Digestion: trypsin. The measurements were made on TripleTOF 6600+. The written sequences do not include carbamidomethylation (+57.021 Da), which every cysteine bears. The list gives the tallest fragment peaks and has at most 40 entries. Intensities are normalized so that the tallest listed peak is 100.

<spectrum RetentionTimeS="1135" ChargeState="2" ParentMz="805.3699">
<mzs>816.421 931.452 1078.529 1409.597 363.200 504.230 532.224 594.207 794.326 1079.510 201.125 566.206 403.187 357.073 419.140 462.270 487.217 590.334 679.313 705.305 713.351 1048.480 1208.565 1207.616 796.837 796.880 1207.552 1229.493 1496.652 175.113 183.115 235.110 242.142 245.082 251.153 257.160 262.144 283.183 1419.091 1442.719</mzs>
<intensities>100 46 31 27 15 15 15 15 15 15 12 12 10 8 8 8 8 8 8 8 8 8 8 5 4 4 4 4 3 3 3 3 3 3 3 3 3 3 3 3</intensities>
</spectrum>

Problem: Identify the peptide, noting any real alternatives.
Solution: ISSDEFDPEQVTSR
Chance of being right: 99%

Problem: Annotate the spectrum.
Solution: 183.12 (b2-18) | 201.13 (b2) | 363.20 (y3) | 403.19 (b4) | 419.14 (internal SSDE) | 462.27 (y4) | 504.23 (a5) | 532.22 (b5) | 590.33 (y5) | 705.31 (y12^2) | 794.33 (b7) | 816.42 (y7) | 931.45 (y8) | 1078.53 (y9) | 1207.55 (y10) | 1409.60 (y12) | 1496.65 (y13)

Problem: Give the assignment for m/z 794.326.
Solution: What appears at m/z 794.326 is b7, namely the first 7 residues (ISSDEFD), charge 1+.

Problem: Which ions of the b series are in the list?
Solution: b2, b4, b5 and b7.

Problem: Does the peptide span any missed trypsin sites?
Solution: No site was missed.

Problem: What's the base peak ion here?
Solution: For m/z 816.421, the assignment is y7: the last 7 residues (PEQVTSR), charge 1+.